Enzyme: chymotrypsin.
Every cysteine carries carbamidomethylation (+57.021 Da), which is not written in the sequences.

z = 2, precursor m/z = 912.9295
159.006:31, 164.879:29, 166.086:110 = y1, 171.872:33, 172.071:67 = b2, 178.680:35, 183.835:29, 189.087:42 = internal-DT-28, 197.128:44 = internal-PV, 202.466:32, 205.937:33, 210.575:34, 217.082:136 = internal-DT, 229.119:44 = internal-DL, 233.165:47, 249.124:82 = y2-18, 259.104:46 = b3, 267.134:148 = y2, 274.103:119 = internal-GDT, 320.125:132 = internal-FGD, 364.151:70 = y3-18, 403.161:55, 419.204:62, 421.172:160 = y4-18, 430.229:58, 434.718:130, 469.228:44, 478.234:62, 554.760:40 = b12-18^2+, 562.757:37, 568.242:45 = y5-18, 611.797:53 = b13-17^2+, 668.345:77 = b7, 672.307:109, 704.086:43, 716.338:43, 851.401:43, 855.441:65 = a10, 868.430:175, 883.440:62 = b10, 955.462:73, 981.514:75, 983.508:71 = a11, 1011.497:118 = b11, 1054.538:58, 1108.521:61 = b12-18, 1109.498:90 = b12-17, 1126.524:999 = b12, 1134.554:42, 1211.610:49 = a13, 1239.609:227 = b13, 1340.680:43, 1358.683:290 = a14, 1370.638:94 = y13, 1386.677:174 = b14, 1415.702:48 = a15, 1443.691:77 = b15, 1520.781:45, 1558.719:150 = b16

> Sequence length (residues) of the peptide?
It contains 18 residues.

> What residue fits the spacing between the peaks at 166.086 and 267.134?
Subtraction gives 101.048, which matches the residue mass of threonine (T) (101.048).

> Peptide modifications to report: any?
None.

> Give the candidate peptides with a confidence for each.
GNSPVGRGSAQDLFGDTF [99%]

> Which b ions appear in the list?
b2, b3, b7, b10, b11, b12, b13, b14, b15 and b16.

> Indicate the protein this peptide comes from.
Heat shock transcription factor hsf-1 (hsf-1, G5EFT5), residues 352 to 369.

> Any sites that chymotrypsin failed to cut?
Cleavage did not occur after L13 and F14; the total is 2.